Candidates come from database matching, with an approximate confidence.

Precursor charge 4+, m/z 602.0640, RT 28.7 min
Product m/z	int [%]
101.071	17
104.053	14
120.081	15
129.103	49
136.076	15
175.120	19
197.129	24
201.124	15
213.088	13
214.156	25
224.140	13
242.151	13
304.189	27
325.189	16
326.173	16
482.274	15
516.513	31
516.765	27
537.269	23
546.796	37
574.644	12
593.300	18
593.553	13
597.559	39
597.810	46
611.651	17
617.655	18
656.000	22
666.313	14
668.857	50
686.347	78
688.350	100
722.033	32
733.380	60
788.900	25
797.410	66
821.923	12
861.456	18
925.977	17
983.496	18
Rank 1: QLTPDEKQEMLEQIDLYRR, 99%
Molecular formula: C103H169N29O35S
Monoisotopic mass: 2404.2057 Da
Intensity explained: 78%
Cleavages seen: 12 of 18
Protein match: DUF1722 domain-containing protein (DVU_2976, Q726Y0)
Protein positions: 309-327
Taxon: Nitratidesulfovibrio vulgaris
Precursor neutral mass: 2404.227 Da
Order taken from the database: Q1-L2, M10-L11, Q13-D15, L16-R18
Matched peaks: 101.071 a1, 104.053 M immonium, 136.076 Y immonium, 175.120 y1, 213.088 int PD, 214.156 a2, 224.140 b2-18, 242.151 b2, 304.189 y4^2+, 325.189 b3-18, 326.173 b3-17, 482.274 y7^2+, 516.513 y16^4+, 516.765 y16^4+ isotope, 537.269 b5-18, 546.796 y8^2+, 574.644 y13^3+, 597.559 prec-18^4+, 597.810 prec-17^4+, 617.655 y14^3+, 656.000 y15^3+, 666.313 b6-18, 668.857 y10^2+, 688.350 y16^3+, 722.033 y17^3+, 733.380 y11^2+, 788.900 y12-17^2+, 797.410 y12^2+, 861.456 y13^2+, 925.977 y14^2+, 983.496 y15^2+

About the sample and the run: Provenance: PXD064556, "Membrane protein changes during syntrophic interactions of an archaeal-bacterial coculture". Species listed for the study: Nitratidesulfovibrio vulgaris str. Hildenborough and Methanococcus maripaludis S2. Sample details: material: whole cells; medium: CCMA medium, anaerobic, 37 °C; time: stationary phase. Cleavage enzyme: trypsin. Acquisition: HCD on Orbitrap Exploris 480.